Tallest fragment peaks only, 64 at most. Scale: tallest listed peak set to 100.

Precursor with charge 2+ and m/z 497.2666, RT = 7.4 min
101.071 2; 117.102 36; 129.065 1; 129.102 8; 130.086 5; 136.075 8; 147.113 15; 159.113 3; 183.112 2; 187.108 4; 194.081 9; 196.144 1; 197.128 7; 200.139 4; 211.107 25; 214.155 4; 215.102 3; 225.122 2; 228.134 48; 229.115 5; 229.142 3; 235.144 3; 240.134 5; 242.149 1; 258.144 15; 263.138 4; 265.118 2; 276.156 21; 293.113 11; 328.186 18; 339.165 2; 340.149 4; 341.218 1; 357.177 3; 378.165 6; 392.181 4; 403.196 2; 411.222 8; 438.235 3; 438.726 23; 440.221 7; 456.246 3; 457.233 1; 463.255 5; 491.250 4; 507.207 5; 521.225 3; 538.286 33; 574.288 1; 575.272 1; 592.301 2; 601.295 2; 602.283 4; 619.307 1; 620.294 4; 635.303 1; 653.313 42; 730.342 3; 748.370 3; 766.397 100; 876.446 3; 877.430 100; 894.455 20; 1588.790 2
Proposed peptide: VQIDVYEK
Est. probability: 95%
Elemental formula: C45H72N10O15; Precursor error: +0.8 ppm; Matched intensity: 81%; Bond coverage: 6 of 7; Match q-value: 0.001
Fragment annotation: imm(Q) (101.07) | y1-18 (129.10) | y1-17 (130.09) | imm(Y) (136.08) | y1 (147.11) | internal DV-28 (187.11) | a2 (200.14) | b2-17 (211.11) | internal QI-28 (214.16) | internal DV (215.10) | b2 (228.13) | internal VY-28 (235.14) | internal QI (242.15) | y2-18 (258.14) | internal VY (263.14) | internal YE-28 (265.12) | y2 (276.16) | internal YE (293.11) | internal IDV (328.19) | b3 (341.22) | internal QID (357.18) | internal DVY (378.17) | internal VYE (392.18) | b4-18 (438.24) | y7-18(2+) (438.73) | b4 (456.25) | internal IDVY (491.25) | internal DVYE (507.21) | y4 (538.29) | y5-18 (635.30) | y5 (653.31) | y6 (766.40) | y7-18 (876.45) | y7-17 (877.43) | y7 (894.46)

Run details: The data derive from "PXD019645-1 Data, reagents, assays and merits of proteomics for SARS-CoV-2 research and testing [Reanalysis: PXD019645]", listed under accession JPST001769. The digest was prepared with trypsin. These spectra were measured on Orbitrap Fusion Lumos.